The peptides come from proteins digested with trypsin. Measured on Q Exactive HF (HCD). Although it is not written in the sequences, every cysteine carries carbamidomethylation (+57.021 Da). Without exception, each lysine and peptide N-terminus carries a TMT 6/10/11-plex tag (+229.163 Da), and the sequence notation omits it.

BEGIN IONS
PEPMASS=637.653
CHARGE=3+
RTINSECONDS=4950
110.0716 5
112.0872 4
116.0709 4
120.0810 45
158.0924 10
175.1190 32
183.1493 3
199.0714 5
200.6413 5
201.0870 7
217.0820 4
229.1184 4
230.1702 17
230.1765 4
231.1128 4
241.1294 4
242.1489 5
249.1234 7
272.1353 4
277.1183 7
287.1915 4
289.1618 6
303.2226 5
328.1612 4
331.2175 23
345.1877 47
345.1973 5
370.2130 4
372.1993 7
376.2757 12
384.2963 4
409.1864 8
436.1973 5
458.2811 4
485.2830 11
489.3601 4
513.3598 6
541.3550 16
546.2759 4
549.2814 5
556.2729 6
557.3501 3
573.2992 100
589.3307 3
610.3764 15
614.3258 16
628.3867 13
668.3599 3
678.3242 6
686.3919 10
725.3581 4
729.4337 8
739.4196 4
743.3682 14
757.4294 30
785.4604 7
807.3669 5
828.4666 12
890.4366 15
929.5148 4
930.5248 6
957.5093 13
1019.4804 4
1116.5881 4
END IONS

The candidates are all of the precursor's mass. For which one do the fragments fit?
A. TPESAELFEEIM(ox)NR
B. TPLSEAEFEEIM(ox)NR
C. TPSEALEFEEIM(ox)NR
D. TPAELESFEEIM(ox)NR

The answer is TPLSEAEFEEIM(ox)NR, option B.

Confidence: 99%
Labelled peaks: 112.09 (imm(R-17)), 120.08 (imm(F)), 158.09 (y1-17), 175.12 (y1), 230.17 (cleaved tag), 272.14 (y2-17), 289.16 (y2), 303.22 (a1), 331.22 (b1), 372.20 (y3-64), 436.20 (y3), 485.28 (y4-64), 513.36 (a3), 541.36 (b3), 549.28 (y4), 610.38 (b4-18), 614.33 (y5-64), 628.39 (b4), 678.32 (y5), 729.43 (a5), 739.42 (b5-18), 743.37 (y6-64), 757.43 (b5), 807.37 (y6), 828.47 (b6), 890.44 (y7-64), 929.51 (a7), 957.51 (b7), 1019.48 (y8-64)
Probably co-isolated: DIVEVLSDR (2+, m/z 637.86): 458.28 (b2), 557.35 (b3), 589.33 (y5), 686.39 (b4), 785.46 (b5), 930.52 (y8)